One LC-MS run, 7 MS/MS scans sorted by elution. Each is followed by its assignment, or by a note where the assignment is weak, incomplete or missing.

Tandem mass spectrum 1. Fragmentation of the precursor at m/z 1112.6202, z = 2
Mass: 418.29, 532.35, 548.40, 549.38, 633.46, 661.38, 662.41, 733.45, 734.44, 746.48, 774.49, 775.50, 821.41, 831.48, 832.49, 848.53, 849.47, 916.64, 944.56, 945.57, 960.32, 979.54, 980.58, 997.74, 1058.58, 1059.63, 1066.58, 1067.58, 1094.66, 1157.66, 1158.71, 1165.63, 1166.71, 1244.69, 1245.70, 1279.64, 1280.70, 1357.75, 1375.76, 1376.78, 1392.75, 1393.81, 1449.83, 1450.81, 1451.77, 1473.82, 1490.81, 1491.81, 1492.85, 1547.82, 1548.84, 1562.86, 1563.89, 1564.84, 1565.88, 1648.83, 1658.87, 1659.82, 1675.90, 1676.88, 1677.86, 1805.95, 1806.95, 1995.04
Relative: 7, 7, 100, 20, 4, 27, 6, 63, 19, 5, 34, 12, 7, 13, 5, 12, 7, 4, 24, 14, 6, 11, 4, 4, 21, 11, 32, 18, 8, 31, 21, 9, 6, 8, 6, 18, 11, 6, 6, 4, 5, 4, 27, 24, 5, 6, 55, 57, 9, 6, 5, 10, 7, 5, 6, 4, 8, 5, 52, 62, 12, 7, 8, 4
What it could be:
* [TMTpro]-LNEIGLNVSMDGQPK[TMTpro] with an M+1 precursor - 99%
Ion assignments:
548.40 y2
733.45 y4
1676.88 b13+i
1491.81 b11+i
1490.81 b11
1675.90 b13
774.49 b4
1066.58 y7
1157.66 b8
1449.83 y11
661.38 b3
944.56 b6
1450.81 y11+i
1058.58 b7
1158.71 b8+i
549.38 y2+i
734.44 y4+i
1279.64 y9
1067.58 y7+i
945.57 b6+i
831.48 b5
775.50 b4+i
848.53 y5
1059.63 b7+i
1280.70 y9+i
979.54 y6
1562.86 y12
1165.63 y8
1244.69 b9
1806.95 y14+i
1658.87 b13-NH3
418.29 b1
1563.89 y12+i
532.35 b2
849.47 y5+i
1805.95 y14
662.41 b3+i
1245.70 b9+i
1473.82 b11-NH3
1357.75 b10-H2O
1547.82 b12
1166.71 y8+i
832.49 b5+i
746.48 a4
1548.84 b12+i
1659.82 b13-NH3+i
1392.75 y10
980.58 y6+i
633.46 a3
1393.81 y10+i
916.64 a6

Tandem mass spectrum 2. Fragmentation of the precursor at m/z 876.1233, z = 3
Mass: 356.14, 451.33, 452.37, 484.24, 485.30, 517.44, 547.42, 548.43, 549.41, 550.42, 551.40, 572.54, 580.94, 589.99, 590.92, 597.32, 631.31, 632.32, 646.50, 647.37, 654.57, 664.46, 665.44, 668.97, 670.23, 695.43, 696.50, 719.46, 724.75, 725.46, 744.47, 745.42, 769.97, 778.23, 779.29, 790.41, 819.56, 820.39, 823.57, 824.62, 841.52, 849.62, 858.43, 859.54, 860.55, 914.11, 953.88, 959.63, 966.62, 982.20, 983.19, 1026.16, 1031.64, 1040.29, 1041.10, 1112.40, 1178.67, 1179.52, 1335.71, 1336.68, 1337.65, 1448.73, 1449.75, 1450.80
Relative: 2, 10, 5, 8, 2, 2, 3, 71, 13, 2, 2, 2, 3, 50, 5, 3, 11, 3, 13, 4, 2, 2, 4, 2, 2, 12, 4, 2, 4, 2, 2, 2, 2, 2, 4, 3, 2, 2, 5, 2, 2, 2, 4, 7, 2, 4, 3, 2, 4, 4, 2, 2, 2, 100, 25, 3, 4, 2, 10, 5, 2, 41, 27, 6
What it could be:
* [TMTpro]-VLGFC[Trioxidation]HYYLPEEQFPK[TMTpro] - 65%
Ion assignments:
1040.29 b14²⁺
548.43 y2
589.99 y7²⁺
1448.73 b9
1449.75 b9+i
646.50 y8²⁺
549.41 y2+i
695.43 y3
1335.71 b8
451.33 y1
1336.68 b8+i
823.57 y4
1178.67 y7
966.62 b13²⁺
696.50 y3+i
824.62 y4+i
517.44 b2
1179.52 y7+i

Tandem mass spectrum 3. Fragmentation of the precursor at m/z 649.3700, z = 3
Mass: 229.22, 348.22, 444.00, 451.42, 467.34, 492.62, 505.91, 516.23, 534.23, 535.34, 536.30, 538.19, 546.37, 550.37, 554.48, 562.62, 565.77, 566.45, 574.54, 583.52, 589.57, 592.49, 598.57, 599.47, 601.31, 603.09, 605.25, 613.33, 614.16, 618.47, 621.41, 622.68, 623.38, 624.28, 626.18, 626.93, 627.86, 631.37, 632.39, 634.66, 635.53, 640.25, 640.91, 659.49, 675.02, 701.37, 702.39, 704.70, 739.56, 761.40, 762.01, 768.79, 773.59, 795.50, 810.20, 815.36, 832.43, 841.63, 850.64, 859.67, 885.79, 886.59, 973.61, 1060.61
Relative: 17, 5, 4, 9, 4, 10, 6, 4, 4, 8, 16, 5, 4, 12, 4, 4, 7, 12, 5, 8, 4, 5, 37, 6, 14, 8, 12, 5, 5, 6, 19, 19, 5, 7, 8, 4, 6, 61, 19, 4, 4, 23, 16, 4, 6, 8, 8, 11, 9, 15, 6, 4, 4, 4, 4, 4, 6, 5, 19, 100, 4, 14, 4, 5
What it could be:
* [TMTpro]-GAILNISSGSGM[Oxidation]LPVPL - 90%
Ion assignments:
859.67 b15²⁺
631.37 b11²⁺
850.64 b15-H2O²⁺
622.68 b11-H2O²⁺
229.22 y2
761.40 b13²⁺
886.59 b6 or y9
550.37 b9-H2O²⁺
603.09 b10²⁺
659.49 b4
810.20 b14²⁺
546.37 b3
773.59 b5

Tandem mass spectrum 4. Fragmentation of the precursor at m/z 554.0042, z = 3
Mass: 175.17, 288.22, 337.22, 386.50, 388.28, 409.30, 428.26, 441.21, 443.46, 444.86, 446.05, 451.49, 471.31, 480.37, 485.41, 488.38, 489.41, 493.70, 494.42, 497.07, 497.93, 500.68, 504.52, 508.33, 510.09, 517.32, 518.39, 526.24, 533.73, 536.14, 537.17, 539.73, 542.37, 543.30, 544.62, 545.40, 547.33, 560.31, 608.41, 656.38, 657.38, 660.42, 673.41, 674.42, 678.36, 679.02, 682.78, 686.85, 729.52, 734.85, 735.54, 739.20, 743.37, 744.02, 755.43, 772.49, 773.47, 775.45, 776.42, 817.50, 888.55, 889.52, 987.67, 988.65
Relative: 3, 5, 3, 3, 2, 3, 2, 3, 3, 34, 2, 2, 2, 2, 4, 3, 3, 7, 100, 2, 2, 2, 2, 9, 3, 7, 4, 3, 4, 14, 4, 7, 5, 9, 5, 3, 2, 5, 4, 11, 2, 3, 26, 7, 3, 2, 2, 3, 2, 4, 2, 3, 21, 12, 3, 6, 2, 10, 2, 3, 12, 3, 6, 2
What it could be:
* [TMTpro]-EIIDLVLDR[Deamidated]IR - 90%
Ion assignments:
494.42 b6²⁺
444.86 b5²⁺
673.41 y5
743.37 b10²⁺
888.55 b5
656.38 y5-NH3
775.45 b4
543.30 y4-NH3
674.42 y5+i
987.67 b6
772.49 y6
288.22 y2
560.31 y4
608.41 b8²⁺
175.17 y1
660.42 b3
443.46 y7²⁺
337.22 y5²⁺
889.52 b5+i
776.42 b4+i
773.47 y6+i
657.38 y5-NH3+i
547.33 b2
988.65 b6+i

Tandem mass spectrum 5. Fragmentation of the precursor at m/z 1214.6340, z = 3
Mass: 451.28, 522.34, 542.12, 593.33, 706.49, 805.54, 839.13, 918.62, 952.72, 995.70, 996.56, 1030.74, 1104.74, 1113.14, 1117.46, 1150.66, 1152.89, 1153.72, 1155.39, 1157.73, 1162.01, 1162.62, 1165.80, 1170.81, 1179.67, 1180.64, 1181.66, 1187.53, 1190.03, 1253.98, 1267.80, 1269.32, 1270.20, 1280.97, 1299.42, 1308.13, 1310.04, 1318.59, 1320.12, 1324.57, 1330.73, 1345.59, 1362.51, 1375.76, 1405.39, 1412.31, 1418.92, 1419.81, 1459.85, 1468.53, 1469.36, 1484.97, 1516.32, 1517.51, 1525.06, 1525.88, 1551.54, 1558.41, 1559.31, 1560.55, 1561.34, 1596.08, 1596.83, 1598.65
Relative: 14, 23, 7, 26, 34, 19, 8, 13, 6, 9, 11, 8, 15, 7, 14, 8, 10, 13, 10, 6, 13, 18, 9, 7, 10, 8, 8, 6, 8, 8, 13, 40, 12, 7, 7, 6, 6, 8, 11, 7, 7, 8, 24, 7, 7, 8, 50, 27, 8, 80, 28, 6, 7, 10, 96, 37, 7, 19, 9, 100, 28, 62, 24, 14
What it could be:
* [TMTpro]-HYLQLAGDTDEELNSC[Carbamidomethyl]TAVDWLVLAAK[TMTpro] with an M+1 precursor - 75%
* [TMTpro]-HYLQ[Deamidated]LAGDTDEELNSC[Carbamidomethyl]TAVDWLVLAAK[TMTpro] - 15%
* [TMTpro]-HYLQLAGDTDEELN[Deamidated]SC[Carbamidomethyl]TAVDWLVLAAK[TMTpro] - 10%
Ion assignments for the first candidate:
1560.55 b25²⁺
1525.06 b24²⁺
1468.53 b23²⁺
1596.08 b26²⁺
1418.92 b22²⁺
1269.32 b20²⁺
706.49 y4
593.33 y3
1362.51 b21²⁺
522.34 y2
805.54 y5
1104.74 y7
451.28 y1
918.62 y6
1162.01 b18²⁺
839.13 b12²⁺
952.72 b14²⁺

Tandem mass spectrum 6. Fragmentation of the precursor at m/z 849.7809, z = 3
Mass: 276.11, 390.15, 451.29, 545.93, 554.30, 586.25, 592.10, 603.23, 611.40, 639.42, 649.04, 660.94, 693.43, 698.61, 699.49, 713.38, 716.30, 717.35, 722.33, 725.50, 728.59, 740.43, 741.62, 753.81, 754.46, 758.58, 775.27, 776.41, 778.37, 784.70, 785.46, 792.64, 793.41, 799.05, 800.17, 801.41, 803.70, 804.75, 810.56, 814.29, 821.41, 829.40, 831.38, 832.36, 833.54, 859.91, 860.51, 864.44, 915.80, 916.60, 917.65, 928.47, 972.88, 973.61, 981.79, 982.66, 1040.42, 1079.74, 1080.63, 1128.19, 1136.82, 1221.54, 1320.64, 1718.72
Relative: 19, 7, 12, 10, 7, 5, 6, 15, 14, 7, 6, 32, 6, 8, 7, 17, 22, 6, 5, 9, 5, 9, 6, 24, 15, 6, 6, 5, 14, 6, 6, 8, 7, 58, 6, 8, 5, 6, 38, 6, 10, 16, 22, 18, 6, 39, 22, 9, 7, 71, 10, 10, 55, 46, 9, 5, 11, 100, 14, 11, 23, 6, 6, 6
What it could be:
* [TMTpro]-FALNNPEMVEGLVLINVNPC[Carbamidomethyl] - 90%
Ion assignments:
1079.74 b17²⁺
916.60 b14²⁺
972.88 b15²⁺
859.91 b13²⁺
810.56 b12²⁺
660.94 b9²⁺
753.81 b11²⁺
1136.82 b18²⁺
716.30 y6
276.11 y2
829.40 y7
603.23 y5
611.40 b8²⁺
928.47 y8
545.93 b7²⁺
864.44 b5
725.50 b10²⁺
801.41 b12-H2O²⁺
390.15 y3
1718.72 b13
1221.54 b8
1320.64 b9
717.35 y6+i
586.25 y5-NH3

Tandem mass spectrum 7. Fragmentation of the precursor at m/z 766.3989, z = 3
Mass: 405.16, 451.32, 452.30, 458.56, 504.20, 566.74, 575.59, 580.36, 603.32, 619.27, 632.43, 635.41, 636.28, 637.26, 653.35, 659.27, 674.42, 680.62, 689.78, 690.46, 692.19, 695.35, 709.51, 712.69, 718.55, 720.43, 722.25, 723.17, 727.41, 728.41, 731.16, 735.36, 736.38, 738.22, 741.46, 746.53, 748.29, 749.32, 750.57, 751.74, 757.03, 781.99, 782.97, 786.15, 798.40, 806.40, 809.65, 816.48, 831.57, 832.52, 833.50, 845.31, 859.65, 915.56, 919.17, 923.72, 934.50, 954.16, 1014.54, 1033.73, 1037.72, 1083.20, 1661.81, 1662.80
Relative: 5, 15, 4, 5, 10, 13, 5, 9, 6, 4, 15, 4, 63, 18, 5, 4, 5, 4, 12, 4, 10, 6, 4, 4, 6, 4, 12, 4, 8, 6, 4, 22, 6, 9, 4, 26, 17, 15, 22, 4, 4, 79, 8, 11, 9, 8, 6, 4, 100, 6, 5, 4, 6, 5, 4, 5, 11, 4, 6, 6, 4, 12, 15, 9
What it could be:
* [TMTpro]-WTQTLSELDLAVPFC[Carbamidomethyl]VN - 90%
Ion assignments:
831.57 b12²⁺
781.99 b11²⁺
636.28 y5
746.53 b10²⁺
735.36 y6
637.26 y5+i
632.43 b8²⁺
1661.81 b12
1083.20 b16²⁺
689.78 b9²⁺
934.50 b5
1662.80 b12+i
806.40 y7
736.38 y6+i
1033.73 b15²⁺
619.27 y5-NH3
720.43 b3

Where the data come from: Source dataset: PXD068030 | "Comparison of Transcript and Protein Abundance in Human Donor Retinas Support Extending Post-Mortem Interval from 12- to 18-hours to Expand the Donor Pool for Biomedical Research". The sample was taken from Homo sapiens. Experimental condition: material: retina (macular punch inferior to fovea); mixed in multiplex: post-mortem interval 12 h and 18 h, 7 donors; fraction: high pH fraction 30% acetonitrile. Proteolysis: trypsin. MS instrument: Orbitrap Eclipse | fragmentation: CID. Low-resolution MS/MS; allow 0.5 m/z on fragment masses.